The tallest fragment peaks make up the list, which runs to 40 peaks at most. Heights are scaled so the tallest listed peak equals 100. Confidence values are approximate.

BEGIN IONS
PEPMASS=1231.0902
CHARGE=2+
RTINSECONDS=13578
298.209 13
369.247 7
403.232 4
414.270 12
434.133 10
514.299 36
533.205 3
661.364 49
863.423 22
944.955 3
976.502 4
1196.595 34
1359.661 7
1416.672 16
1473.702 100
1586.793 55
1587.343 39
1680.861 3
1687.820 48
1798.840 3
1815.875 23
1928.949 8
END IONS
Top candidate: VC[Carbamidomethyl]SDALQTLGGYGYLSDFPLER
Posterior probability: 0.99
PTMs: carbamidomethylation on C2; Calculated monoisotopic mass: 2460.1631 Da; Error: +1.1 ppm; Intensity explained: 84%; Bonds covered: 12 of 21; Protein match: 3-sulfinopropanoyl-CoA desulfinase (acd, Q88KS3); Protein positions: 328-349; Stretches of unproven order: V1-A5, G13-Y14, S16-D17, P19-R22
Ions assigned:
| m/z | ion |
|---|---|
| 514.299 | y4 |
| 661.364 | y5 |
| 863.423 | y7 |
| 976.502 | y8 |
| 1196.595 | y10 |
| 1359.661 | y11 |
| 1416.672 | y12 |
| 1473.702 | y13 |
| 1586.793 | y14 |
| 1687.820 | y15 |
| 1815.875 | y16 |
| 1928.949 | y17 |
| 533.205 | b5 |
| 1798.840 | y16-NH3 |
| 434.133 | C[Carbamidomethyl]SDA internal |

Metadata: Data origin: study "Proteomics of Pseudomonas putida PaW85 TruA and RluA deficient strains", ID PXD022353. The sample derives from Pseudomonas putida KT2440. The sample: strain: PaW85 (KT2440 isogenic); material: whole cells; genotype: wild type; medium: M9 glucose + casamino acids; time: mid-log phase. Peptides were generated by digestion with trypsin. Analysis was carried out on LTQ Orbitrap XL.